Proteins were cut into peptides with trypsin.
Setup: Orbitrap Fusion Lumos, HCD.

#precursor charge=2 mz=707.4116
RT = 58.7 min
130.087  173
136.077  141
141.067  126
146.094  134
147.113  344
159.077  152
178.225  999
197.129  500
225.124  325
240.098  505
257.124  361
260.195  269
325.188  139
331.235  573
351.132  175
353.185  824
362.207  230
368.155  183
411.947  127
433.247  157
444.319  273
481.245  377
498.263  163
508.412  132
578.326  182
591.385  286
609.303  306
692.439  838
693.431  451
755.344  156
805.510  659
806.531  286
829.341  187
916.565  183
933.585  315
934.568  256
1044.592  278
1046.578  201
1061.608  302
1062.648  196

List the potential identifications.
[-17.0265]-QIQQQITFLALK [0.99]

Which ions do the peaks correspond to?
y1 = 147.113; y2 = 260.195; y3 = 331.235; y4 = 444.319; y5 = 591.385; y6 = 692.439; y7 = 805.510; y8 = 933.585; b2 = 225.124; b3 = 353.185; b4 = 481.245; b5 = 609.303; y1-NH3 = 130.087; y8-NH3 = 916.565; y9-NH3 = 1044.592; a2 = 197.129; a3 = 325.188; internal QQ = 257.124; internal ITF = 362.207; internal TFLA = 433.247

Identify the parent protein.
ATP synthase subunit b, chloroplastic (atpF, Q1XDP3, Pyropia yezoensis), residues 142 to 153 (not unique: other genes encoding it, 1).

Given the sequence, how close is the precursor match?
Error in ppm: +4.2 (calculated m/z 707.4087).